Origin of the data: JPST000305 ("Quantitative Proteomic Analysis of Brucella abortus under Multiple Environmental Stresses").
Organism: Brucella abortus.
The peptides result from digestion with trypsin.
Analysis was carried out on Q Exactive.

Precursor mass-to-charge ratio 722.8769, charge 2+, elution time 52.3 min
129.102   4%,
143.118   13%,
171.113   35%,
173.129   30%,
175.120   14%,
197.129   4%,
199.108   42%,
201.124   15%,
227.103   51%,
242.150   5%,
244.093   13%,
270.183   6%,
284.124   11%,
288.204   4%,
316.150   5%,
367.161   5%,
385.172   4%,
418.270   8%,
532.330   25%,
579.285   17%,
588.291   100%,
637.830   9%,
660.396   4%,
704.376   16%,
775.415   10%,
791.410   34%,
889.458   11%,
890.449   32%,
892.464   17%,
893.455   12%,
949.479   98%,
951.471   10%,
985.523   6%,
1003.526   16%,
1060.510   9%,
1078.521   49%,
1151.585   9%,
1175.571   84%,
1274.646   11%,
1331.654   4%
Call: IGVPEGTSGDMLLR
ID confidence: 99%
Mods: none
Theoretical neutral mass: 1443.7392 Da
Error: +0.1 ppm
Intensity explained: 77%
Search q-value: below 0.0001
Protein's organism: Brucella abortus
Neutral mass: 1443.739 Da
Residues the ladder does not order: G9-D10, M11-L12
Annotated peaks:
143.118 a2+
171.113 b2+
175.120 y1+
197.129 int VP
199.108 int PE-CO
227.103 int PE
270.183 b3+
284.124 int PEG
288.204 y2+
385.172 int PEGT
532.330 y4+
579.285 y11-H2O++
588.291 y11++
637.830 y12++
704.376 y6+
791.410 y7+
892.464 y8+
949.479 y9+
1060.510 y10-H2O+
1078.521 y10+
1175.571 y11+
1274.646 y12+
1331.654 y13+